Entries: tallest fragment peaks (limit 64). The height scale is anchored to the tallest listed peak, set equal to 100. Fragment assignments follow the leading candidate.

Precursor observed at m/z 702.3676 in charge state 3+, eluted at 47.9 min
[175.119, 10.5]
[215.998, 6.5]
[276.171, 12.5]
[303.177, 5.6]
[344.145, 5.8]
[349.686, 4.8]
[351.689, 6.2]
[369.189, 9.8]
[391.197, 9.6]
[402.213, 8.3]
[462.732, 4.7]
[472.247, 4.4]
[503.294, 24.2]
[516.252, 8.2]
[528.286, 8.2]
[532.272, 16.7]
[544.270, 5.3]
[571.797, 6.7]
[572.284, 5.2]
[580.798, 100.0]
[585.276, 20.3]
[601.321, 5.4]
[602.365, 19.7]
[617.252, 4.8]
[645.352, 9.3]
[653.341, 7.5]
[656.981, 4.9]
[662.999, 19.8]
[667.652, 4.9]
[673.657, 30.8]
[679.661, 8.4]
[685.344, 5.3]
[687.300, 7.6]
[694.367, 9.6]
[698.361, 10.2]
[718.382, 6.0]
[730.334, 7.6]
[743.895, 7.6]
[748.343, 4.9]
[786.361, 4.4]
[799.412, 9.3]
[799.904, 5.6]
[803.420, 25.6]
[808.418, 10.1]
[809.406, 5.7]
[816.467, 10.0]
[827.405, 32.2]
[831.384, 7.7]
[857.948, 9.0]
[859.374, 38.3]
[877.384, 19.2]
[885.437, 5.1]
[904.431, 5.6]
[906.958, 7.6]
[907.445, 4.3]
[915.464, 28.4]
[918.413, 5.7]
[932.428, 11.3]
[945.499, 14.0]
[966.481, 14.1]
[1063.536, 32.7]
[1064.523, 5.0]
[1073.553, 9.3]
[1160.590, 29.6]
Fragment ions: 175.119 [y1 +R], 303.177 [y3 +AG], 503.294 [y5 +SL], 602.365 [y6 +V], 816.467 [y8 +DV], 945.499 [y9 +E], 1073.553 [y10 +Q], 601.321 [y11^2+ +K], 694.367 [y13^2+ +GE], 743.895 [y14^2+ +V], 808.418 [y15^2+ +E], 857.948 [y16^2+ +V], 915.464 [y17^2+ +D], 653.341 [y18^3+ +K], 276.171 [b2 +FK], 391.197 [b3 +D], 718.382 [b6 +VEV], 904.431 [b8 +GE], 1160.590 [b10 +KQ], 580.798 [b10^2+], 528.286 [y10-18^2+], 685.344 [y13-18^2+], 799.412 [y15-18^2+], 799.904 [y15-17^2+], 906.958 [y17-17^2+], 472.247 [b4-18], 571.797 [b10-18^2+], 572.284 [b10-17^2+], 344.145 [int DVE]
Plausible peptides:
- FKDVEVGEKQEDVVSLAGR [99%]
Mods: none | Calculated mass: 2104.0800 Da | Error: +0.4 ppm | Backbone bonds with an ion: 14 of 18 | From protein: Lysine--tRNA ligase (Esi_0392_0007, D8LM77) | Protein positions: 100-118 | Observed mass: 2104.081 Da | Residues the ladder does not order: G7-E8, D12-V13, S15-L16, A17-G18

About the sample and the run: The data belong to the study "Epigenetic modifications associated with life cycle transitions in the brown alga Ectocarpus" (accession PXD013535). Source organism: Ectocarpus siliculosus. Sample details: strain: Ec32; material: histones from isolated nuclei; extract: acid-extracted histones, SDS-PAGE gel band, protease digest. For digestion, trypsin was used. Instrument: Q Exactive HF-X (fragmentation by HCD).